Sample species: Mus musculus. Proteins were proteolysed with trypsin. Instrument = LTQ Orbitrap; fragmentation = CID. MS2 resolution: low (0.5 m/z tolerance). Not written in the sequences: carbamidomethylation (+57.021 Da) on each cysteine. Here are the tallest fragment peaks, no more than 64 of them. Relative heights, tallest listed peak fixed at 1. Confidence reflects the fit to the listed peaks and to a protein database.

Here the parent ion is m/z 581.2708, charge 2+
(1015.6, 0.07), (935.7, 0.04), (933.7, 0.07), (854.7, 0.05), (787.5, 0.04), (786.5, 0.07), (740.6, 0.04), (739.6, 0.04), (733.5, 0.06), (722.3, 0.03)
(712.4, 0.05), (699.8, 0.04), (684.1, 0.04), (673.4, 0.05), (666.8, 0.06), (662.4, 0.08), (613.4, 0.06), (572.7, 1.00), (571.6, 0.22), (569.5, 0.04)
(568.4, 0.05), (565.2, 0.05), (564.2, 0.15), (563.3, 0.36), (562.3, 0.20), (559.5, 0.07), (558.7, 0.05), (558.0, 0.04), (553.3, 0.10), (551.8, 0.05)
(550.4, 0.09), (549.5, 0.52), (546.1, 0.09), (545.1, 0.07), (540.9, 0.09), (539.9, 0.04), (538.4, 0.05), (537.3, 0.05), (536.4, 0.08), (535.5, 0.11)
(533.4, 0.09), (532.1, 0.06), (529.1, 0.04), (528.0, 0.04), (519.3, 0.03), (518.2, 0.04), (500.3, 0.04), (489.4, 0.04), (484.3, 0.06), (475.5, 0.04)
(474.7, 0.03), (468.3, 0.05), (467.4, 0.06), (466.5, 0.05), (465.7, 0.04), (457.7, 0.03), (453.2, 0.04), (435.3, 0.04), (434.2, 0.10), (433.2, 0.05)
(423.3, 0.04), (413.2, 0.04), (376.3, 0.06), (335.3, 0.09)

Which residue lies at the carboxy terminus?
K, that is, lysine.

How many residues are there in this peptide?
It contains 10 residues.

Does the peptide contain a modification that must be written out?
Yes, this peptide carries oxidation on M1.

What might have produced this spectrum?
- M[+15.9949]CDHLISAAK (probable)

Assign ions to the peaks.
m/z 376.3: y4
m/z 489.4: y5
m/z 532.1: a4
m/z 572.7: parent-18^2
m/z 673.4: b5
m/z 739.6: y7

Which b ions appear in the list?
b5.

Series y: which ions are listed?
y4, y5 and y7.

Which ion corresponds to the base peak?
That's parent-18^2 at m/z 572.7, in other words the whole peptide after loss of water.

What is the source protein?
Neurobeachin (Nbea, Q9EPN1), residues 2010 to 2019.